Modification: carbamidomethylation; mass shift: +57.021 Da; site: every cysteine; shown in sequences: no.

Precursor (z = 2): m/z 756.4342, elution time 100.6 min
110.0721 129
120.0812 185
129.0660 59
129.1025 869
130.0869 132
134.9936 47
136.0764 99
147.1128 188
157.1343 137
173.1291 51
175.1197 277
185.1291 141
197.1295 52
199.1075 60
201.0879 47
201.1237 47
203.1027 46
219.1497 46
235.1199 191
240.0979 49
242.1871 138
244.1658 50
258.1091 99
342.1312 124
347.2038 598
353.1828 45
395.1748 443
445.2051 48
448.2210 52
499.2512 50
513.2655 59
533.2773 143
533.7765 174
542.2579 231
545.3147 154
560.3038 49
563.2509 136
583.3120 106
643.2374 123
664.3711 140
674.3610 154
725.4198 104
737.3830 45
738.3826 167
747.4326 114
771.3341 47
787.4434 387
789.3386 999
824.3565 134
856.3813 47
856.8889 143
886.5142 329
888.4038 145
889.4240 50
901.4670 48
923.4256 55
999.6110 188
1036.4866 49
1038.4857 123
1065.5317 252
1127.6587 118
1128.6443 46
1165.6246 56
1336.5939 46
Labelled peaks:
y1 +K	147.1128
y5	545.3147
y6 +E	674.3610
y7 +L	787.4434
y8 +V	886.5142
y9 +L	999.6110
y10 +Q	1127.6587
y12^2+ +AE	664.3711
b2 +AL	185.1291
b5 +AEQ	513.2655
b7 +LV	725.4198
y1-H2O	129.1025
y1-NH3	130.0869
a2	157.1343
p-H2O^2+	747.4326
Candidate sequences:
- ALAEQLVLEANGRK - 0.99
Calculated mass: 1510.8467 Da; Intensity explained: 33%; Bonds covered: 8 of 13; From protein: 3 beta-hydroxysteroid dehydrogenase type 7 (Hsd3b7, Q9EQC1); Species: Mus musculus

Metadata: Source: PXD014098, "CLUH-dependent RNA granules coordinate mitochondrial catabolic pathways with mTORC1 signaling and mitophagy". The sample was obtained from Mus musculus. Sample details: material: primary hepatocytes; genotype: liver-specific Cluh knockout. The peptides result from digestion with trypsin. Fragmentation by HCD; spectra measured on Q Exactive.